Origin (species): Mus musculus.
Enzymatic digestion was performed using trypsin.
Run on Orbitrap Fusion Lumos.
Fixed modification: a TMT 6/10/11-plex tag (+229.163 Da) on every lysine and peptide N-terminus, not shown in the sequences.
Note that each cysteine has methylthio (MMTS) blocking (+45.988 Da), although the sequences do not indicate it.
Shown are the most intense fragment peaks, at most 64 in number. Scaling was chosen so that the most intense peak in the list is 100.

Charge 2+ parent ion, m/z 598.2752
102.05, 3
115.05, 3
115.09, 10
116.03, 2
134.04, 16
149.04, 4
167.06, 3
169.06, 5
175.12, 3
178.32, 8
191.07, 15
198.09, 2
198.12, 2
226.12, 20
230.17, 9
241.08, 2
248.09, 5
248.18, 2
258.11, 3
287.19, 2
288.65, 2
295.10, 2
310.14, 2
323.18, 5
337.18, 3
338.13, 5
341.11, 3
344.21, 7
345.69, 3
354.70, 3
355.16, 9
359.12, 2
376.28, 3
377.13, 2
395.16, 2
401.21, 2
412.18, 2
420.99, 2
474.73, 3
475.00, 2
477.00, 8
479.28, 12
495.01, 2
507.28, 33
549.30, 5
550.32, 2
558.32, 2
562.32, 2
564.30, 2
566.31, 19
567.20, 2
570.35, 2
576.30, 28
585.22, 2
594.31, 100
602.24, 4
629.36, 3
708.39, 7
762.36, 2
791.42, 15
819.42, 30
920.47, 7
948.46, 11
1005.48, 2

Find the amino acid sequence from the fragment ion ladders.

Since the precursor at m/z 598.2752 has charge 2+, its neutral mass is 1194.536 Da.

Here is the y series, read from the C-terminus and starting from water plus a proton (19.018):
y1 134.04: +115.02 = D
y2 191.07: +57.03 = G
y3 248.09: +57.02 = G
y4 377.13: +129.04 = E
y6 602.24: +225.11 = tentatively P + Q, order unknown
From the final y ion to the whole peptide (MH+): 593.30 = residues not identified by this step

Start at 1.007 (a proton) and follow the b series from the N-terminus:
b1 287.19: +286.18 = G with the terminal +229.16
b2 344.21: +57.02 = G
b3 507.28: +163.07 = Y
b4 594.31: +87.03 = S
b6 819.42: +225.11 = tentatively P + Q, order unknown
b7 948.46: +129.04 = E
b8 1005.48: +57.02 = G
Last b ion to MH+ minus water: 172.05 = tentatively D + G, order unknown

Putting the steps together: GGYS<gap 225.11>EGGD. This is not a full sequence.

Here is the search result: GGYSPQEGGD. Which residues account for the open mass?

PQ weighs 225.111, for the gap of 225.11.
Peptide mass: 1194.536 Da (calculated).

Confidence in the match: very high
Fragment annotation: b4 at 594.31, b3 at 507.28, b6 at 819.42, b4-H2O at 576.30, internal PQ at 226.12, a4 at 566.31, y1 at 134.04, y2 at 191.07, a6 at 791.42, a3 at 479.28, b7 at 948.46, internal PQE at 355.16, intact tag at 230.17, a7 at 920.47, b2 at 344.21, y3 at 248.09, y6 at 602.24, immonium E at 102.05, internal QE at 258.11, internal GG at 115.05, y4 at 377.13, b1 at 287.19, y4-H2O at 359.12, internal PQEG at 412.18, y6-NH3 at 585.22, internal PQ-CO at 198.12, b8 at 1005.48, y1-H2O at 116.03